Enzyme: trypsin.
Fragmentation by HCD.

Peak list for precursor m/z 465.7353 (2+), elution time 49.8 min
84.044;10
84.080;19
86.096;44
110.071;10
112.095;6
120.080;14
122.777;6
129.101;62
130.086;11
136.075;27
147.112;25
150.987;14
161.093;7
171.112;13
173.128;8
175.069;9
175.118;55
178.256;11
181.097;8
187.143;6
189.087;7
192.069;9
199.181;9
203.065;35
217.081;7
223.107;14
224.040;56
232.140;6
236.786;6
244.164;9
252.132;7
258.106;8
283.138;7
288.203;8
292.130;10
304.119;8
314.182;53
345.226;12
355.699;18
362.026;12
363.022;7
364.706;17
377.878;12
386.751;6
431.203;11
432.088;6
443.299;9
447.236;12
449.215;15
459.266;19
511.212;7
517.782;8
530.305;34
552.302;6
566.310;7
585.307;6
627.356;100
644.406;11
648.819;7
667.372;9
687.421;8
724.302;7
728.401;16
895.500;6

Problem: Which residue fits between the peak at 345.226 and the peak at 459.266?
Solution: Observed 114.040, residue mass 114.043, matched to asparagine (N).

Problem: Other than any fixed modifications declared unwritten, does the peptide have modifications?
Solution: None.

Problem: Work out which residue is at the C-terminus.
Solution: R, arginine.

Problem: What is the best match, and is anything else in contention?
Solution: SDTPANIGR
Posterior probability: 0.99
Lower-ranked matches: none in contention

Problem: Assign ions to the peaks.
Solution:
175.118 → y1
232.140 → y2
345.226 → y3
459.266 → y4
530.305 → y5
627.356 → y6
314.182 → y6^2+
728.401 → y7
364.706 → y7^2+
203.065 → b2
304.119 → b3
355.699 → y7-H2O^2+
175.069 → a2
171.112 → internal IG
189.087 → internal DT-CO
217.081 → internal DT
283.138 → internal PAN
86.096 → imm L/I

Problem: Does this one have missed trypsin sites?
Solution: None were missed.